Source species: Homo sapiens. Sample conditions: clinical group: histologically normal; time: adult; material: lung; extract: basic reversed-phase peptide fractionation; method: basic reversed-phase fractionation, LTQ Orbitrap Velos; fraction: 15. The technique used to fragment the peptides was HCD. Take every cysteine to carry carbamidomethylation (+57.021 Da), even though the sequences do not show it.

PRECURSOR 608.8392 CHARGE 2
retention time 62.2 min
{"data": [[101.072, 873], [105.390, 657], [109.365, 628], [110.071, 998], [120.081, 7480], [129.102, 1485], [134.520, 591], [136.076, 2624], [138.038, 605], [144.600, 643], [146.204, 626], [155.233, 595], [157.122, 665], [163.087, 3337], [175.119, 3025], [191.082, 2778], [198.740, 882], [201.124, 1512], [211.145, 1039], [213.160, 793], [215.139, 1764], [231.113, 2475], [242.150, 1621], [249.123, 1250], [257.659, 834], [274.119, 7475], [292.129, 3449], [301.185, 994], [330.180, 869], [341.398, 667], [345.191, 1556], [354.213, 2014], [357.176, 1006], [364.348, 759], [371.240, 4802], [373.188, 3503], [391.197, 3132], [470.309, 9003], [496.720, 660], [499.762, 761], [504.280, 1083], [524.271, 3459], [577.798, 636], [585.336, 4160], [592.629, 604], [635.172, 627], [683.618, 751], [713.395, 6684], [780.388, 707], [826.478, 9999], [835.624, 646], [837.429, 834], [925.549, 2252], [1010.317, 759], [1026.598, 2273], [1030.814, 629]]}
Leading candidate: (carb)-FTVLQDVPVR - 99%
Modifications: carbamylation on the N-terminus; Calculated monoisotopic mass: 1215.6612 Da; Protein match: Alpha-2-macroglobulin (A2M, P01023); Position in protein: 1431-1440; Taxon: Homo sapiens; Precursor neutral mass: 1215.664 Da; Residues the ladder does not order: P8-V9
Fragment matches:
101.072	Imm-Q
120.081	Imm-F
163.087	a1
175.119	y1
191.082	b1
201.124	int TV
213.160	int VL
242.150	int LQ
274.119	b2-H2O
292.129	b2
354.213	y3-NH3
357.176	int LQD
371.240	y3
373.188	b3-H2O
391.197	b3
470.309	y4
504.280	b4
585.336	y5
713.395	y6
826.478	y7
925.549	y8
1026.598	y9